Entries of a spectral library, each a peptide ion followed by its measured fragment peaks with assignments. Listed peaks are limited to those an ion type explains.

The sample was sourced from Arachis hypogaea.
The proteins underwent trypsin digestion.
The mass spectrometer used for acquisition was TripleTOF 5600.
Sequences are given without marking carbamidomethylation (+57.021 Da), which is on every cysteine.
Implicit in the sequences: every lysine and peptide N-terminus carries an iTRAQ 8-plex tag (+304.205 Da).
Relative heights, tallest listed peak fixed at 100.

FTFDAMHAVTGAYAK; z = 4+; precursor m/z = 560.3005
104.0507	3	immonium M
110.0699	66	immonium H
136.0740	100	immonium Y
207.1113	8	internal AY-CO
235.1080	3	internal AY
305.2116	12	cleaved tag
329.1820	2	internal AVTG
340.1432	5	internal AMH
424.2858	4	a1
451.3162	80	y1
452.2756	27	b1
522.3568	46	y2
535.3165	6	b2-H2O
553.3253	9	b2
613.2966	23	b8++
672.4066	2	a3
685.4089	3	y3
700.3961	3	b3
741.8765	12	b11++
797.4133	2	b4-H2O
815.4266	3	b4
886.4609	2	b5
989.5070	8	a6
1017.5049	66	b6
1126.5687	8	a7
1136.5464	2	b7-H2O
1154.5668	40	b7
1324.6763	10	b9
1407.7098	9	b10-H2O
1464.7290	11	b11-H2O
1525.7699	3	a12
1553.7587	12	b12
Probability: 0.99

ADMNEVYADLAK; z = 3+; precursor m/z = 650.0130
102.0555	7	immonium E
136.0757	100	immonium Y
305.2093	17	cleaved tag
350.1320	21	internal YAD
376.2476	44	b1
451.3177	72	y1
491.2741	75	b2
522.3513	50	y2
594.3311	4	a3
622.3159	19	b3
635.4411	10	y3
708.3604	8	a4
736.3568	42	b4
750.4636	10	y4
821.4883	11	y5
848.3688	5	b5-NH3
865.4006	89	b5
964.4598	46	b6
984.5545	7	y6
1127.5250	6	b7
Probability: 0.99